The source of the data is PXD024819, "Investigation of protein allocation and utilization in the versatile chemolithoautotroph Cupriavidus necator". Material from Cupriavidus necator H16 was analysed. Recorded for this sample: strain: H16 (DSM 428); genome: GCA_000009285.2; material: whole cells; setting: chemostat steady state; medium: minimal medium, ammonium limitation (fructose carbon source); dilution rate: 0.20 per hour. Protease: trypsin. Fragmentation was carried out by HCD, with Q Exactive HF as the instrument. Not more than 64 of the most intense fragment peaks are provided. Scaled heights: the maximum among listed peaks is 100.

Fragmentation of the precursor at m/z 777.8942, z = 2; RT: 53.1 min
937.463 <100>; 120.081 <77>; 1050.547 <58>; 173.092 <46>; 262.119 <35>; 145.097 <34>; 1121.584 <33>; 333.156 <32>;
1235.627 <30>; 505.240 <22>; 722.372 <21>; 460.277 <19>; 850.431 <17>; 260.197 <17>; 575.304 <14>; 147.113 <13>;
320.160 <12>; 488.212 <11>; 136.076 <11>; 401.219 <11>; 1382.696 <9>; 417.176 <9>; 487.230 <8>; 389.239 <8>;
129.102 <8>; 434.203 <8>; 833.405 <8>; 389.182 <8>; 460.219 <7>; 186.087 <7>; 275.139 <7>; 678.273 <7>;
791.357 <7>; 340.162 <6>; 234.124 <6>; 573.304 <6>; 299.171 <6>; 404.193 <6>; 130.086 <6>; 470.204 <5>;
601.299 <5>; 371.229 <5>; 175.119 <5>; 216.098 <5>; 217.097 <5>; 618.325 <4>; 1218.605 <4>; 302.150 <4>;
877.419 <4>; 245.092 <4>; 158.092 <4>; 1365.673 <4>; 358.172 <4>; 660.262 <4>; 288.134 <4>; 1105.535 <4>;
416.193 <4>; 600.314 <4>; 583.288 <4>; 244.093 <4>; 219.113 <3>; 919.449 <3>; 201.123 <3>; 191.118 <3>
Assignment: TAFNALSQFDAELK
Probability correct: 99%
Close rivals: none
Mods: none
Error: +0.8 ppm
Explained intensity: 86%
Bond coverage: 12 of 13
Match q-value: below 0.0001
Protein: ABC-type transporter, periplasmic component (H16_A2383, Q0K943)
Location: 311-324
Taxon: Cupriavidus necator
Measured neutral mass: 1553.774 Da
Order taken from the database: T1-A2
Annotation: Imm-F (120.08); y1-H2O (129.10); y1-NH3 (130.09); a2 (145.10); y1 (147.11); int. NA-CO (158.09); b2 (173.09); int. NA (186.09); int. AF-CO (191.12); int. LS (201.12); int. SQ (216.10); int. AF (219.11); int. FN-CO (234.12); y2 (260.20); int. FN (262.12); int. NAL (299.17); b3-H2O (302.15); b3 (320.16); int. AFN (333.16); y3-H2O (371.23); y3 (389.24); int. AFNA (404.19); b4-H2O (416.19); b4-NH3 (417.18); b4 (434.20); y4 (460.28); b5-H2O (487.23); b5-NH3 (488.21); b5 (505.24); y5 (575.30); b6-H2O (600.31); b6-NH3 (601.30); b6 (618.33); y6 (722.37); y7 (850.43); y8-H2O (919.45); y8 (937.46); y9 (1050.55); y10 (1121.58); y11-NH3 (1218.61); y11 (1235.63); y12-NH3 (1365.67); y12 (1382.70)